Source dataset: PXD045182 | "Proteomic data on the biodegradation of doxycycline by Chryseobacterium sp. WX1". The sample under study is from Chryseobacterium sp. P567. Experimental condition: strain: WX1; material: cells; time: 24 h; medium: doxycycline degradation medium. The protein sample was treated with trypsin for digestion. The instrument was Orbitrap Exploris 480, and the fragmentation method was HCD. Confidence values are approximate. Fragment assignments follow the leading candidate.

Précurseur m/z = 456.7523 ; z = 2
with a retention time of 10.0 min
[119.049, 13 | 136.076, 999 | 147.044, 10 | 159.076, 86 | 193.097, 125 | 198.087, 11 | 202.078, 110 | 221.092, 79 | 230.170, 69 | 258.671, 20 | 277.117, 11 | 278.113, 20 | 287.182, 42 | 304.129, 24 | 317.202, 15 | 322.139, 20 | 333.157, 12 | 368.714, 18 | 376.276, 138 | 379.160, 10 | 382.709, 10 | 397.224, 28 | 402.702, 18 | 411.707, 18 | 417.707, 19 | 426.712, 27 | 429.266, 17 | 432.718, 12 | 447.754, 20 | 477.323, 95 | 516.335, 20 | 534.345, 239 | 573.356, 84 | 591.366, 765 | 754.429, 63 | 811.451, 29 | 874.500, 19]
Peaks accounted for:
136.076	immonium Y
591.366	y4
534.345	y3
376.276	y1
193.097	int. GY-CO
477.323	y2
159.076	b2
573.356	y4-H2O
221.092	int. GY
230.170	intact tag
754.429	y5
287.182	y4-H2O++
811.451	y6
397.224	y6-H2O++
304.129	b3-H2O
322.139	b3
278.113	int. GYG
516.335	y3-H2O
368.714	y5-H2O++
379.160	b4
Best candidate: TGYGGTK[+229.1629], near certain, 99%
Precursor error: -1.6 ppm
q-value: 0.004
Order taken from the database: none